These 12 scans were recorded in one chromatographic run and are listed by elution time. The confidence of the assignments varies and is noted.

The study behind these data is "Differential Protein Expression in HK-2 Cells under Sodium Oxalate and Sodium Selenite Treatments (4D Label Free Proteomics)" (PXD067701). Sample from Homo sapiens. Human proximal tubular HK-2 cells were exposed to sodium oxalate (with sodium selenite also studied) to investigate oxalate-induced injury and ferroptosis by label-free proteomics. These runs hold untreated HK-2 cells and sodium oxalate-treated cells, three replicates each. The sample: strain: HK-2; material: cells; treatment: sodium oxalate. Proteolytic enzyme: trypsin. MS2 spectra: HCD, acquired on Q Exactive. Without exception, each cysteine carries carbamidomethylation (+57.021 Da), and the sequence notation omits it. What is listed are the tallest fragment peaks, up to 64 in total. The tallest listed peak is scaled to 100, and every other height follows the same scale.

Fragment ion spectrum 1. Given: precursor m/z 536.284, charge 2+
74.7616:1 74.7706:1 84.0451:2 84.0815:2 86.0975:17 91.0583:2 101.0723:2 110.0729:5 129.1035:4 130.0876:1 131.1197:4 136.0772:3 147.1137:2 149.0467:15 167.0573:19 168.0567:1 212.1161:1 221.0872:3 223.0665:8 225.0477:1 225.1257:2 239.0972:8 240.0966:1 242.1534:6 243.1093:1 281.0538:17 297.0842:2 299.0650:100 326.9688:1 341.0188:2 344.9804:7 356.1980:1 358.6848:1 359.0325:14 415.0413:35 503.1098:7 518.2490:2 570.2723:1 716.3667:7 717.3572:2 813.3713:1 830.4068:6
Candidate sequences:
#1 IQNPTDQQK (medium)
Labelled peaks: imm. L/I at 86.0975, y6 at 716.3667, y7 at 830.4068, b2 at 242.1534, y1-H2O at 129.1035, y1 at 147.1137, imm. K-NH3 at 84.0815, y4 at 518.2490, b2-NH3 at 225.1257, imm. Q-NH3 at 84.0451, imm. Q at 101.0723, y7-NH3 at 813.3713, b3 at 356.1980, y1-NH3 at 130.0876, y6 2+ at 358.6848

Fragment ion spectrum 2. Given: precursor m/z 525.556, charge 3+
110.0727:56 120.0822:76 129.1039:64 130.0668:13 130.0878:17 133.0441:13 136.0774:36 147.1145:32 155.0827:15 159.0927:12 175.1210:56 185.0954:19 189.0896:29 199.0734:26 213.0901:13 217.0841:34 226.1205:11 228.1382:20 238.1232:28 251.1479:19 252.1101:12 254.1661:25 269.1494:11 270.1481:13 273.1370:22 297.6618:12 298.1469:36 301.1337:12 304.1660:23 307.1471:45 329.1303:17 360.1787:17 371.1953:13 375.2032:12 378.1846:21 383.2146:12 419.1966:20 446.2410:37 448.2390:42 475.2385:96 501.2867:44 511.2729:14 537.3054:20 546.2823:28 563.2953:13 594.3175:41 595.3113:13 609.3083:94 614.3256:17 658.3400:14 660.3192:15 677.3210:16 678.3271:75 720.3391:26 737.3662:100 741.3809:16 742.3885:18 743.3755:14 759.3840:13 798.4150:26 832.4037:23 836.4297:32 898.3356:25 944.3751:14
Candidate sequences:
#1 NWNHCGEMAPACK (high)
Modifications: only the fixed ones
Cleavages seen: 7 of 12
Organism: Homo sapiens
Specificity: one end was not made by the enzyme
Labelled peaks: y4 at 475.2385, y1-H2O at 129.1039, imm. H at 110.0727, y2 at 307.1471, y1 at 147.1145, y5 at 546.2823, y4 2+ at 238.1232, b7 at 898.3356, a2 at 273.1370, y3 at 378.1846, internal PAC at 329.1303, y1-NH3 at 130.0878, y6 at 677.3210, imm. C(cam) at 133.0441, b2 at 301.1337, imm. W at 159.0927

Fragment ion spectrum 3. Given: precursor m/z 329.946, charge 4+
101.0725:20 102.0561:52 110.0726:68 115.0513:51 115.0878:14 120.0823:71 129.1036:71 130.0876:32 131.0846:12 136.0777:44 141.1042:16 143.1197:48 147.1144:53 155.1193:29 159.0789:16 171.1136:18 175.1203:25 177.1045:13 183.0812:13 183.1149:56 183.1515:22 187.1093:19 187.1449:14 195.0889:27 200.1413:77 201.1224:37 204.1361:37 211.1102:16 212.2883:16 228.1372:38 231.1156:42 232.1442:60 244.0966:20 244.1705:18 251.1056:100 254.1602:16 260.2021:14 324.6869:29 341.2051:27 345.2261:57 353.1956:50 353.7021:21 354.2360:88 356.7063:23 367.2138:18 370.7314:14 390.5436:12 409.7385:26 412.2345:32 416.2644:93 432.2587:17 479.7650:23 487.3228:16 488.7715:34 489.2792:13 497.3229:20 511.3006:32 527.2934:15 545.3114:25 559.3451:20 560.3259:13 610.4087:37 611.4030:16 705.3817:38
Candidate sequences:
#1 INIGTIGHVAHGK (high)
Modifications: none
Cleavages seen: 9 of 12
Specificity: one end was not made by the enzyme
Labelled peaks: a2 at 200.1413, y1-H2O at 129.1036, imm. H at 110.0726, y1 at 147.1144, y7 2+ at 353.1956, b2 at 228.1372, y7 at 705.3817, y2 at 204.1361, y10 2+ at 488.7715, y5 at 511.3006, y4 at 412.2345, y1-NH3 at 130.0876, y6 2+ at 324.6869, y8 2+ at 409.7385, y11 2+ at 545.3114, y10-H2O 2+ at 479.7650, y2-NH3 at 187.1093, b2-NH3 at 211.1102

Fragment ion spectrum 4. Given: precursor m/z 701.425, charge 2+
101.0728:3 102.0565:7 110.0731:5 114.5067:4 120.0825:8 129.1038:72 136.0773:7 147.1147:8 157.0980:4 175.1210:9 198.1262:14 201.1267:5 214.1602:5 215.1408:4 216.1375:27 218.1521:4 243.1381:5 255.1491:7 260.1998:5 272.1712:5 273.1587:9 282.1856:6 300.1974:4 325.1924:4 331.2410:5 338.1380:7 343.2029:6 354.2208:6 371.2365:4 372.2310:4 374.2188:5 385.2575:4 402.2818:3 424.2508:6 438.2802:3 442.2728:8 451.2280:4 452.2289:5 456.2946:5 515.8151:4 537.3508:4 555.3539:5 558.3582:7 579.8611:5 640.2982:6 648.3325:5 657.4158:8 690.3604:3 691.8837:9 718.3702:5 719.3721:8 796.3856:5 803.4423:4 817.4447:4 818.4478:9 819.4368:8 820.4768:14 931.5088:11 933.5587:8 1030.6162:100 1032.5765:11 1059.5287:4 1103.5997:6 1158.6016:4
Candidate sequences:
#1 VGSKPLYVALAQR (high)
Modifications: none
Cleavages seen: 8 of 12
Organism: Homo sapiens
Specificity: one end was not made by the enzyme
Labelled peaks: y9 at 1030.6162, a2 at 129.1038, a3 at 216.1375, y7 at 820.4768, internal GSK at 273.1587, y1 at 175.1210, y6 at 657.4158, y8 at 933.5587, imm. Y at 136.0773, internal GSK-H2O at 255.1491, b4-H2O at 354.2208, y3 at 374.2188, y10 2+ at 579.8611, y7-NH3 at 803.4423, b4 at 372.2310, y9 2+ at 515.8151, b2 at 157.0980, imm. Q at 101.0728

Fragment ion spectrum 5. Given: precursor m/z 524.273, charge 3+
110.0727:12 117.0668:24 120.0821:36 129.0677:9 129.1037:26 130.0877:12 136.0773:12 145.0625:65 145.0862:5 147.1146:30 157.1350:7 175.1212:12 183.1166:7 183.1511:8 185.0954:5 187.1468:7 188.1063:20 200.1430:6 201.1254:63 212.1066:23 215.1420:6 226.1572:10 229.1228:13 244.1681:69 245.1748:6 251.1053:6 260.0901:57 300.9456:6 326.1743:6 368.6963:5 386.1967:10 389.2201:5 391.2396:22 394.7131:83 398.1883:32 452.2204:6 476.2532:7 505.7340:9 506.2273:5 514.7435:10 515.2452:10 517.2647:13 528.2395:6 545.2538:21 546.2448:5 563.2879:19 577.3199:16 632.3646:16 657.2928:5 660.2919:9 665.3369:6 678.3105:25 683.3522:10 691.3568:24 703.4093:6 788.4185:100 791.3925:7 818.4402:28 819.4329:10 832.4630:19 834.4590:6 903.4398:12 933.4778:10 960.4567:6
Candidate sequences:
#1 TPVHFTPLDSSVDR (fairly high)
Modifications: none
Cleavages seen: 7 of 13
Organism: Homo sapiens
Specificity: one end was not made by the enzyme
Labelled peaks: imm. F at 120.0821, y6 at 678.3105, y5 at 563.2879, imm. H at 110.0727, y1 at 175.1212, b6 at 683.3522, y6-H2O at 660.2919, y7 at 791.3925, y4 at 476.2532, b6-H2O at 665.3369, y5-NH3 at 546.2448, y3 at 389.2201

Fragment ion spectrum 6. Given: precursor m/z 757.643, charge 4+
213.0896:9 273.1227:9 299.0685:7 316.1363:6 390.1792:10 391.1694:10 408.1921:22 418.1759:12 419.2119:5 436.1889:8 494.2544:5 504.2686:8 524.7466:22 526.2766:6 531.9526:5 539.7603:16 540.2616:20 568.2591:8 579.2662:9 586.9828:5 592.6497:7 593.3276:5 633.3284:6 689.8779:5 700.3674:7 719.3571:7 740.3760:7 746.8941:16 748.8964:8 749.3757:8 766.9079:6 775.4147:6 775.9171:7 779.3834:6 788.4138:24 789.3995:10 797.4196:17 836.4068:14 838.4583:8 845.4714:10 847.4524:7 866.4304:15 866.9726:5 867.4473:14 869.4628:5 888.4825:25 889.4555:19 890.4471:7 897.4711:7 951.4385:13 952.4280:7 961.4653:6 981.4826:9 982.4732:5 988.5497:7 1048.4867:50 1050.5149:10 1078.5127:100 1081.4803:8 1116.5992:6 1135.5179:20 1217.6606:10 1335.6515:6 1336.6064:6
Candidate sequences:
#1 LK[Carbamyl]TNHIGHTGYLNTVTVSPDGSLCASGGK (very low)
Labelled peaks: y11 at 1048.4867, b16-H2O 2+ at 888.4825, b14-H2O 2+ at 788.4138, y11 2+ at 524.7466, y12 at 1135.5179, b14 2+ at 797.4196, b13 2+ at 746.8941, y9 at 836.4068, y10 at 951.4385, internal ASGG at 273.1227, y6 at 579.2662, y12 2+ at 568.2591, b15-NH3 2+ at 838.4583, b16 2+ at 897.4711, b11 2+ at 633.3284, y14 at 1335.6515, y8 at 779.3834, b12 2+ at 689.8779, b14 3+ at 531.9526

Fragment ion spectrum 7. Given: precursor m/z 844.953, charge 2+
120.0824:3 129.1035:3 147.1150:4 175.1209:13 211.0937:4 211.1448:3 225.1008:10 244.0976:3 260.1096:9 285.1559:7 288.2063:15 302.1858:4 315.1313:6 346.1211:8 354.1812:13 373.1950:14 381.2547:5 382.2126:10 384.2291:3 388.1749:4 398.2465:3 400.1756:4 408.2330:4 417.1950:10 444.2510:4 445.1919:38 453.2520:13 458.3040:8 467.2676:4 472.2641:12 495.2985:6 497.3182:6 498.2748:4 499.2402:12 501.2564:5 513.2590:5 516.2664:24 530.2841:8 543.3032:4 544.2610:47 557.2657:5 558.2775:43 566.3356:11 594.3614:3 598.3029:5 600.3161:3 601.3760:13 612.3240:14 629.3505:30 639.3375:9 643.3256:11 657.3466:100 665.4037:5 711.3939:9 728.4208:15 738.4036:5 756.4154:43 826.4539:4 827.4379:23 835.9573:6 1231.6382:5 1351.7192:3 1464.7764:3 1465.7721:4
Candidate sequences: unassigned

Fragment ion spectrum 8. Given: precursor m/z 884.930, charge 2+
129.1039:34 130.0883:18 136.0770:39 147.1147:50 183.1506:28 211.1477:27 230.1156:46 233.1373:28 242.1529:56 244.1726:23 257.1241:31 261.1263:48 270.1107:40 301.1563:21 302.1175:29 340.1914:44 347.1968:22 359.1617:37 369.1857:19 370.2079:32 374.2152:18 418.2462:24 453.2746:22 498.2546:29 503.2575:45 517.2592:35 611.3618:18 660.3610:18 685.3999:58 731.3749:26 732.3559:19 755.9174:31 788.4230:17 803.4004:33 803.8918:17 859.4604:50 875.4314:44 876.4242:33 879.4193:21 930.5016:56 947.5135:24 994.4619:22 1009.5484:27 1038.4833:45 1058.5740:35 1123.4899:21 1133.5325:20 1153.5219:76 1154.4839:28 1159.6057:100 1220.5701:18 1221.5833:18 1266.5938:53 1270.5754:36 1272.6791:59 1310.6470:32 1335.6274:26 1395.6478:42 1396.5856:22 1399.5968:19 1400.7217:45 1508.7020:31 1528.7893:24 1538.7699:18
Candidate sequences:
#1 YPLEIDYGQDEEAVK (high)
Modifications: none
Cleavages seen: 8 of 14
Organism: Homo sapiens
Specificity: one end was not made by the enzyme
Labelled peaks: y10 at 1153.5219, y11 at 1266.5938, y1 at 147.1147, b2 at 261.1263, b4 at 503.2575, y9 at 1038.4833, y8 at 875.4314, internal PLE at 340.1914, y12 at 1395.6478, imm. Y at 136.0770, y1-H2O at 129.1039, b7-H2O at 876.4242, y14 2+ at 803.4004, y13 at 1508.7020, b6 at 731.3749, internal PLEI at 453.2746, b3 at 374.2152, y1-NH3 at 130.0883

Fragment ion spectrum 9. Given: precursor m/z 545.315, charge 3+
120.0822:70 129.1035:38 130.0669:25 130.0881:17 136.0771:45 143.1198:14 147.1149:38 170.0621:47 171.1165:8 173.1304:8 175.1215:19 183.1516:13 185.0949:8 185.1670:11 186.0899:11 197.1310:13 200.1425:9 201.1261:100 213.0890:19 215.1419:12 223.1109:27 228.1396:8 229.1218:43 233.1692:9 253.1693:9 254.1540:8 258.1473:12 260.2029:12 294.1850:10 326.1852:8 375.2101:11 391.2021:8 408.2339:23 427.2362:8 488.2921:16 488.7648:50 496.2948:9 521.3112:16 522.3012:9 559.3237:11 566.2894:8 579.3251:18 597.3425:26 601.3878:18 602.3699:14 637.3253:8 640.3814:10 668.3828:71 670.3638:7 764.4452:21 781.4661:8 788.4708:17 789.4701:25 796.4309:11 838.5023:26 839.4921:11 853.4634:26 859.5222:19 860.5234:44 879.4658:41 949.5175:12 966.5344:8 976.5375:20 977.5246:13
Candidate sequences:
#1 LRPETAQGIFLNFK (high)
Modifications: none
Cleavages seen: 9 of 13
Organism: Homo sapiens
Specificity: one end was not made by the enzyme
Labelled peaks: b6 at 668.3828, imm. F at 120.0822, y1 at 147.1149, y1-H2O at 129.1035, b5 at 597.3425, y7 at 838.5023, b8 at 853.4634, y3 at 408.2339, y6-NH3 at 764.4452, b3-H2O 2+ at 175.1215, b5-H2O at 579.3251, y1-NH3 at 130.0881, internal IFLN at 488.2921, y4 at 521.3112, b9-NH3 at 949.5175, internal FLN at 375.2101, b7 at 796.4309, y2 at 294.1850, a6 at 640.3814, b2-NH3 at 253.1693, b4 at 496.2948, b8 2+ at 427.2362, y6 at 781.4661, y3-NH3 at 391.2021, b6-NH3 2+ at 326.1852

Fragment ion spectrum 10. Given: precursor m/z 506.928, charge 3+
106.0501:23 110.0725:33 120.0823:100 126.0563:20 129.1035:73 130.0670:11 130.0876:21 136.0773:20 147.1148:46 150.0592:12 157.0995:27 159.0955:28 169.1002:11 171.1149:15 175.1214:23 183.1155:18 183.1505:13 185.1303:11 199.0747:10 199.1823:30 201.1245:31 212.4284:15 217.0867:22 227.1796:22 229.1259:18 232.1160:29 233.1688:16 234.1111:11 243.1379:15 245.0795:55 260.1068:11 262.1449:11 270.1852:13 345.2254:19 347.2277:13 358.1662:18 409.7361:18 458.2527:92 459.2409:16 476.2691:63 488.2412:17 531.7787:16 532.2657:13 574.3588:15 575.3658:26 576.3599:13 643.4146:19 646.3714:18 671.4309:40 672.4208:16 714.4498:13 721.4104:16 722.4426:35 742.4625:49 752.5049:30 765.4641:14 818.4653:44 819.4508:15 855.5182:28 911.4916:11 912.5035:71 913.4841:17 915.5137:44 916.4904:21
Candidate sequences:
#1 DEILEASDGIMVAR (medium)
Labelled peaks: y4 at 476.2691, b2 at 245.0795, y1 at 175.1214, a2 at 217.0867, y3 at 345.2254, b3 at 358.1662, y6 at 646.3714, y2-NH3 at 229.1259, y4-NH3 at 459.2409

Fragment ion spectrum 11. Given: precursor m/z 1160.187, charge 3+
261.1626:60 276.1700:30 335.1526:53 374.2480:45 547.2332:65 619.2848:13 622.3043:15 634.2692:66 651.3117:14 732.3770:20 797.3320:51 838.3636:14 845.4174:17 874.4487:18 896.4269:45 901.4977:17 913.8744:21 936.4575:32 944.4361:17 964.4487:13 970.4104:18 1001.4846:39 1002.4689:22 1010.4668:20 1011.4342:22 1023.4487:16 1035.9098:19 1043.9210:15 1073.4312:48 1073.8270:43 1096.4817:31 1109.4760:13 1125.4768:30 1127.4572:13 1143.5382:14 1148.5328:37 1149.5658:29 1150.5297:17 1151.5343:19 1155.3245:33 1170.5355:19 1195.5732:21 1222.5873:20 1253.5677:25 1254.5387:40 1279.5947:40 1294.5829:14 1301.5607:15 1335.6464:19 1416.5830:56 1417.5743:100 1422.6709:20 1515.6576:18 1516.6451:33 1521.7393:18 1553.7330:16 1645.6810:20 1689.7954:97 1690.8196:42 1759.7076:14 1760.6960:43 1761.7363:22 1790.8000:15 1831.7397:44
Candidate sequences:
#1 LFPNSLDQTDMHGDSEYNIMFGPDICGPGTK with a sodium ion in place of a proton (+21.982 Da); the site is not settled (low)
Labelled peaks: b2 at 261.1626, b14 2+ at 797.3320, y12 at 1279.5947, y10 at 1001.4846, y11 at 1148.5328, y7 at 732.3770, y9 at 944.4361, b18 2+ at 1043.9210, y6 at 619.2848

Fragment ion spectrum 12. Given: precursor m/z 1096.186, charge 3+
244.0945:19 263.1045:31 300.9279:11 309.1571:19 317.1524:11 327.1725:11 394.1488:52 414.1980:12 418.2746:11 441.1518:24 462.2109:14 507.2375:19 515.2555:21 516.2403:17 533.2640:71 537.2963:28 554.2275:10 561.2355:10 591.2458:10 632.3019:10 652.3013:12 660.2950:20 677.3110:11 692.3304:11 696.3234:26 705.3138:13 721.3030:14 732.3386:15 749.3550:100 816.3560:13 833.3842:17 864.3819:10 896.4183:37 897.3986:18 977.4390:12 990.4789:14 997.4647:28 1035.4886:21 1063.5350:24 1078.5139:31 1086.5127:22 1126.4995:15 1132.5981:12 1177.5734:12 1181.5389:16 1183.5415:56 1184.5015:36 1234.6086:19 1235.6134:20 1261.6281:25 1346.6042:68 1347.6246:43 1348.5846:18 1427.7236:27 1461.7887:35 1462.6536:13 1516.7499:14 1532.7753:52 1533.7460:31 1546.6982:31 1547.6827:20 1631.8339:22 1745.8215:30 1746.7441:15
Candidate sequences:
#1 DFM[Oxidation]IQGGDITTGDGTGGVSIYGETFPDENFK selected as M+2 (fairly high)
Modifications: oxidation on M3
Cleavages seen: 9 of 30
Organism: Homo sapiens
Labelled peaks: y6 at 749.3550, y11 at 1346.6042, y10 at 1183.5415, y7 at 896.4183, b2 at 263.1045, y13 at 1546.6982, y8 at 997.4647, y6-NH3 at 732.3386, y9 at 1126.4995, b8-CH4SO at 816.3560, y5 at 652.3013